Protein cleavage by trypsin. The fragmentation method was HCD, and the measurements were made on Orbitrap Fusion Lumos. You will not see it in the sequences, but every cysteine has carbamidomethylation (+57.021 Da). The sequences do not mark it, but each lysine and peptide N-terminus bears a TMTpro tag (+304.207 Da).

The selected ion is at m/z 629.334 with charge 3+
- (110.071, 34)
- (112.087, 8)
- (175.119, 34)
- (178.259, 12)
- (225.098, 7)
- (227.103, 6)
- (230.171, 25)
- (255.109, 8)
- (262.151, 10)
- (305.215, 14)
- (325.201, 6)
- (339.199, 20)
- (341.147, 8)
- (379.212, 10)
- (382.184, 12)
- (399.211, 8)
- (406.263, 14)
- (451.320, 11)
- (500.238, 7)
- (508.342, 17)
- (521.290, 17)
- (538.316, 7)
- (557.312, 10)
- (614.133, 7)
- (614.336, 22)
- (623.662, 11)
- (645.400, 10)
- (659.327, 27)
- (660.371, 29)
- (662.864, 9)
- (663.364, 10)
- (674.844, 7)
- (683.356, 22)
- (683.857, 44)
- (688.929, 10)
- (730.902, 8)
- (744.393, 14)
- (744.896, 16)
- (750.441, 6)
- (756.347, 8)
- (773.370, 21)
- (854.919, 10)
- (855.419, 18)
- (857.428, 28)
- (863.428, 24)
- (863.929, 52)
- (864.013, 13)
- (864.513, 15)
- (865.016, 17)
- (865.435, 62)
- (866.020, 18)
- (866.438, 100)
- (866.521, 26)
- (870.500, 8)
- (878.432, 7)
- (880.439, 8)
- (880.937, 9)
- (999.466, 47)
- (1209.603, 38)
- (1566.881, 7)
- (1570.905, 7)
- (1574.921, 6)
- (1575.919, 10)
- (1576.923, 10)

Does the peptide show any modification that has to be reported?
No, there is none to report.

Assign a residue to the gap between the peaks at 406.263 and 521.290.
A difference of 115.027 is observed; it matches aspartate (D), residue mass 115.027.

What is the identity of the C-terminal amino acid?
R, that is, arginine.

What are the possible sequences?
TDRPLPENPYHSR (0.99)

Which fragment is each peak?
175.119 = y1 | 262.151 = y2 | 399.211 = y3 | 659.327 = y5 | 773.370 = y6 | 999.466 = y8 | 500.238 = y8++ | 1209.603 = y10 | 683.356 = y11++ | 406.263 = b1 | 521.290 = b2 | 339.199 = b3++ | 557.312 = b7++ | 614.336 = b8++ | 662.864 = b9++ | 744.393 = b10++ | 382.184 = y3-NH3 | 756.347 = y6-NH3 | 674.844 = y11-NH3++ | 660.371 = b3-NH3 | 379.212 = b4-NH3++ | 870.500 = b5-NH3 | 623.662 = precursor-NH3+++ | 341.147 = int. PEN | 110.071 = Imm-H | 112.087 = Imm-R-NH3 | 305.215 = cleaved tag | 663.364 = b9++ isotope | 744.896 = b10++ isotope

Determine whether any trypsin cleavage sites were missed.
No.

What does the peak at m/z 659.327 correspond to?
That peak, m/z 659.327, is y5: the last 5 residues (PYHSR), charge 1+.

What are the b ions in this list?
b1, b2, b3, b7, b8, b9 and b10.